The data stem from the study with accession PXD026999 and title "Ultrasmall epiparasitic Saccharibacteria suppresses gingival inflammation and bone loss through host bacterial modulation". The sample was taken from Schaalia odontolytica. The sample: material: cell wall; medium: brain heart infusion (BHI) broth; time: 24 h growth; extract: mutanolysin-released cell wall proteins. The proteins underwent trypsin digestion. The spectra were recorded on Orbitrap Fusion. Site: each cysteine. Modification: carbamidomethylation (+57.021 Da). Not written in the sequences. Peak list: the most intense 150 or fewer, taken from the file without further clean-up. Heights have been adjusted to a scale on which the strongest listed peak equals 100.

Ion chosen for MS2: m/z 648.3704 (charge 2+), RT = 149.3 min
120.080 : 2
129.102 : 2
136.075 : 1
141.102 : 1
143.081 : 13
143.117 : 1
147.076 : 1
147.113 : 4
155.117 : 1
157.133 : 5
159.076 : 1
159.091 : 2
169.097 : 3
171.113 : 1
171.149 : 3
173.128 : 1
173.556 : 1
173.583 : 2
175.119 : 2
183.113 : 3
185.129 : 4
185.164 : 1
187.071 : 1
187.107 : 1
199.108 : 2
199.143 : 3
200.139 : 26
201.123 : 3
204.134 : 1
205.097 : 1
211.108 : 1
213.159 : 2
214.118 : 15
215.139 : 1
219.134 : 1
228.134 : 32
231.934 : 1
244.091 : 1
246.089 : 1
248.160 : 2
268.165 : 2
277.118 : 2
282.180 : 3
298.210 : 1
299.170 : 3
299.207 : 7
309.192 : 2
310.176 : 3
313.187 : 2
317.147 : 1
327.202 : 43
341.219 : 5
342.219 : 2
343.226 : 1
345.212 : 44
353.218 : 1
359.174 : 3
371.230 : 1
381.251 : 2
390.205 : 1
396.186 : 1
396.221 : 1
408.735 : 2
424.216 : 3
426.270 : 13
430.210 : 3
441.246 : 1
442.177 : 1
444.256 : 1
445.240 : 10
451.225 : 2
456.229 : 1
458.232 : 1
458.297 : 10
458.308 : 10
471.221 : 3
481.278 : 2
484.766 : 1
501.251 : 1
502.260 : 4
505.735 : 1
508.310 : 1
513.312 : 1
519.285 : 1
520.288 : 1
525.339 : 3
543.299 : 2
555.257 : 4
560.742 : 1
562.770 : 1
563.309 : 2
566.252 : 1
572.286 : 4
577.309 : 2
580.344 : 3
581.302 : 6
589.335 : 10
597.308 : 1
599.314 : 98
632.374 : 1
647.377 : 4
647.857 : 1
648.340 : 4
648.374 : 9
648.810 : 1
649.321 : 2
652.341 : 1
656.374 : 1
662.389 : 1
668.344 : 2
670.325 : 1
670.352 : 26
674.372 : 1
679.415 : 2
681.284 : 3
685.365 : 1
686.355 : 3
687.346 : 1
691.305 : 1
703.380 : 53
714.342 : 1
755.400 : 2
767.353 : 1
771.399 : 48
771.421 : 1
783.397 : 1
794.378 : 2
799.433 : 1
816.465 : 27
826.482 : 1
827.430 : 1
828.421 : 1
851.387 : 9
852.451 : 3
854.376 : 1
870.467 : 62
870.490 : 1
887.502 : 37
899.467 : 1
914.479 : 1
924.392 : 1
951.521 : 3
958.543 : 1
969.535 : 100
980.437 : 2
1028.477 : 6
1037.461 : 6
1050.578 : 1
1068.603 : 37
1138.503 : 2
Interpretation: NLVVVTAPGPGSGK
Estimated probability: 99%
Elemental formula: C57H98N16O18; Share of listed intensity explained: 58%; Observed mass: 1294.726 Da
Matched peaks: 129.102: y1-H2O, 141.102: AP-CO internal, 147.113: y1, 169.097: AP internal, 171.149: VV-CO internal, 173.128: VT-CO internal, 183.113: VT-H2O internal, 185.164: LV-CO internal, 187.107: y2-NH3, 199.143: VV internal, 200.139: a2, 201.123: VT internal, 204.134: y2, 211.108: b2-NH3, 213.159: LV internal, 228.134: b2, 298.210: VVV internal, 299.207: a3, 309.192: b3-H2O, 310.176: b3-NH3, 327.202: b3, 371.230: VVTA internal, 396.186: PGPGS internal, 426.270: b4, 445.240: y5, 502.260: y6, 508.310: b5-NH3, 525.339: b5, 581.302: y7-H2O, 599.314: y7, 652.341: y8-H2O, 670.352: y8, 679.415: b7-H2O, 771.399: y9, 852.451: y10-H2O, 870.467: y10, 951.521: y11-H2O, 969.535: y11, 1068.603: y12